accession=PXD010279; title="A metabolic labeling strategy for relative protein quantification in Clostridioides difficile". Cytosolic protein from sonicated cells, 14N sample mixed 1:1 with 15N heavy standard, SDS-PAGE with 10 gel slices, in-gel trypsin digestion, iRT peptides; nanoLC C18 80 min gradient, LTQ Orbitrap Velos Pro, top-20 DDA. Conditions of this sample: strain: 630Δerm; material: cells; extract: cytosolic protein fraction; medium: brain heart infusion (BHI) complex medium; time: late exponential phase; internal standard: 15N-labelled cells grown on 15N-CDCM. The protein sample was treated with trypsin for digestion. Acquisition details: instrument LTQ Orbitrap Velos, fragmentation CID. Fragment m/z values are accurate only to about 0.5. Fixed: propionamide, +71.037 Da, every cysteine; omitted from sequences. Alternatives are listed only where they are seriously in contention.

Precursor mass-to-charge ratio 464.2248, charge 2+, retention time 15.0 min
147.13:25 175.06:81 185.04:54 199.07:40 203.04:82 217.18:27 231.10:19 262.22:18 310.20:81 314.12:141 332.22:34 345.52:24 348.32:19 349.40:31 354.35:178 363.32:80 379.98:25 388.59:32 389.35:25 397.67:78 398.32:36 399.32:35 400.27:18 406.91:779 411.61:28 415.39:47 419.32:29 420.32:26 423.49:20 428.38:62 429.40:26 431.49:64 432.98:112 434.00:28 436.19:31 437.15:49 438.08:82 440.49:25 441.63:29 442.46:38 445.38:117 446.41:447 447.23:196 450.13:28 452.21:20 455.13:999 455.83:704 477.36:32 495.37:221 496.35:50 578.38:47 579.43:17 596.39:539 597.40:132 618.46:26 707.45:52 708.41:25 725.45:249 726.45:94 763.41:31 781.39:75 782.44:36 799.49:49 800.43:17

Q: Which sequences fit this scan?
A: DSETGKYK - 99%

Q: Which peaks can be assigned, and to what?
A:
455.13: prec-H2O++
406.91: y7++
596.39: y5+
725.45: y6+
495.37: y4+
354.35: y6-H2O++
314.12: b3-H2O+
597.40: y5+ isotope
726.45: y6+ isotope
203.04: b2+
175.06: a2+
310.20: y2+
363.32: y6++
781.39: b7+
185.04: b2-H2O+
707.45: y6-H2O+
496.35: y4+ isotope
578.38: y5-H2O+
782.44: b7+ isotope
332.22: b3+
477.36: y4-H2O+
763.41: b7-H2O+
147.13: y1+

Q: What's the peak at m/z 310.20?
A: m/z: 310.20 | Ion: y2+ | Description: the last 2 residues (YK), charge 1+

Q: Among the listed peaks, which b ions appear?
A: b2, b3 and b7.